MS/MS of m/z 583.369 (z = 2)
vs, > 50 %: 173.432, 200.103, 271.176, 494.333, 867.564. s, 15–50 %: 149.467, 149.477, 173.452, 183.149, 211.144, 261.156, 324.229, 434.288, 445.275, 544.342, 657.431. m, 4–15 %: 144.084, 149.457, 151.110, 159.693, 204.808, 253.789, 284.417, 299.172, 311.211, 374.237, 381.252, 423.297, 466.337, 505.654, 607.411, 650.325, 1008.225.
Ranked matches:
- AAGVPLIVAINK	near certain, 99%
Modifications: none; Explained intensity: 58%; Backbone bonds with an ion: 7 of 11; Protein match: Translation initiation factor IF-2 (infB, Q18BH4); Protein positions: 245-256
Peaks accounted for:
| m/z | ion |
|---|---|
| 200.103 | b3 |
| 271.176 | a4 |
| 867.564 | y8 |
| 494.333 | internal PLIVA |
| 324.229 | internal PLI |
| 445.275 | y4 |
| 657.431 | y6 |
| 544.342 | y5 |
| 434.288 | y8++ |
| 261.156 | y2 |
| 299.172 | b4 |
| 423.297 | internal VPLI |
| 374.237 | y3 |

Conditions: The analysed material came from Clostridioides difficile 630. RNA-binding proteins of Clostridium difficile strain 630 were captured from cell lysate with biotinylated bait RNAs on streptavidin beads and identified by mass spectrometry. Experimental condition: strain: 630; material: cell lysate; extract: RNA-bait pull-down eluate (streptavidin beads). The peptides come from proteins digested with trypsin. The spectra come from Orbitrap Fusion, and fragmentation was by HCD.